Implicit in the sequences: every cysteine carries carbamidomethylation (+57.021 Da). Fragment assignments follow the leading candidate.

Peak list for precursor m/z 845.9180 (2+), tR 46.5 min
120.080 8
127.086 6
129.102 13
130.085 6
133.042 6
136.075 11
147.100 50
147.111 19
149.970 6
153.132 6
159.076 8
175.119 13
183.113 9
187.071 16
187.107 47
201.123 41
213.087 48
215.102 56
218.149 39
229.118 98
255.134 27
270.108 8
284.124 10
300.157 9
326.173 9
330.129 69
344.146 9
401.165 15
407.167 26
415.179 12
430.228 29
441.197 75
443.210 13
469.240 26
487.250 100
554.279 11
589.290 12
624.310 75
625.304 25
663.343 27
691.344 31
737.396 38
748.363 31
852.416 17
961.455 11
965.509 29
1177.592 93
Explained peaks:
* 487.250 = y5
* 229.118 = b2
* 1177.592 = y11
* 624.310 = y6
* 441.197 = int. PDID
* 330.129 = int. DVD
* 215.102 = int. DV
* 213.087 = int. PD
* 187.107 = int. DV-28
* 201.123 = a2
* 218.149 = y2
* 737.396 = y7
* 430.228 = y4
* 965.509 = y9
* 407.167 = int. HGPD
* 469.240 = y5-18
* 147.111 = y1
* 852.416 = y8
* 187.071 = int. DA
* 401.165 = int. DVDA
* 443.210 = b4
* 129.102 = y1-18
* 589.290 = y11^2
* 554.279 = int. PDIDI
* 284.124 = int. DAP
* 344.146 = int. DID
* 270.108 = int. GPD
* 159.076 = int. DA-28
* 130.085 = y1-17
Peptide candidates:
- IDVDAPDIDIHGPDAK (prob. 99%)
Error: +0.3 ppm; Share of listed intensity explained: 78%; Cleavages seen: 11 of 15; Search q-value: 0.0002; From protein: Neuroblast differentiation-associated protein AHNAK (AHNAK, Q09666); Neutral mass: 1689.821 Da; Residues the ladder does not order: I1-D2, V3-D4, P6-D7, P13-D14

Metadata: Sample species: Homo sapiens. Conditions of this sample: material: skin, forearm (sun-exposed). Protein cleavage by trypsin. The experiment used LTQ Orbitrap Velos as its mass spectrometer.